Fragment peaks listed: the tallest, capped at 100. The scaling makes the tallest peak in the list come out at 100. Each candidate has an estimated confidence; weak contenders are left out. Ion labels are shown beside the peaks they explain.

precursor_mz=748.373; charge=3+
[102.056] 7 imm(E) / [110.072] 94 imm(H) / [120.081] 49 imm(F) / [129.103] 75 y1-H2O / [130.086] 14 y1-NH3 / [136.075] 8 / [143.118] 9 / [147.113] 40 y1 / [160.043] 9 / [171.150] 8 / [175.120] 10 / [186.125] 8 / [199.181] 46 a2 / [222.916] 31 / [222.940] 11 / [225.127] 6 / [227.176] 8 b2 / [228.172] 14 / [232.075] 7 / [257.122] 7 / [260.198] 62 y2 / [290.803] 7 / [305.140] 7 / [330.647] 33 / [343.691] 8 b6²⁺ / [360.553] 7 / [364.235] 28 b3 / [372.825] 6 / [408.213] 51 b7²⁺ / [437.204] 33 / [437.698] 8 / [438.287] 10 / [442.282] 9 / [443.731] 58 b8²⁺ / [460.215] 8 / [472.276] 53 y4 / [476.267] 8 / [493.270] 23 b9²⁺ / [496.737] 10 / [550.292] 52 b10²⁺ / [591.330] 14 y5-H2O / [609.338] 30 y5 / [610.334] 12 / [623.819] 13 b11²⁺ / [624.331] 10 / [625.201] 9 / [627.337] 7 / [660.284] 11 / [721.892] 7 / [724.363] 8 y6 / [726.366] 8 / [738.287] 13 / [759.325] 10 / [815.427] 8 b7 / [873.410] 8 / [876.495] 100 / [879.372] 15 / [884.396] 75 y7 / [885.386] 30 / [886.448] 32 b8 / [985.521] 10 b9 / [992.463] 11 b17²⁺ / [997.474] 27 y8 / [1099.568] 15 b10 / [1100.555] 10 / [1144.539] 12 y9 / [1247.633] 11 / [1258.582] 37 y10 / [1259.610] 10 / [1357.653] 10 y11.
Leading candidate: IIHGQHEAVNFIC[Carbamidomethyl]DHPDIK
Probability: 99%
Close rivals: nothing close
PTMs: carbamidomethylation on C13 | Molecular formula: C99H151N29O29S | Theoretical neutral mass: 2242.0953 Da | Explained intensity: 64% | Bond coverage: 14 of 18 | Protein match: Methylmalonate-semialdehyde/malonate-semialdehyde dehydrogenase [acylating], mitochondrial (ALDH6A1, Q02252) | Species: Homo sapiens | Observed mass: 2242.097 Da | Residues the ladder does not order: G4-H6, P16-D17

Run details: The sample analysed here came from Homo sapiens. Sample conditions: material: liver tissue; method: LC-MS/MS, Q Exactive HF. These are HCD spectra.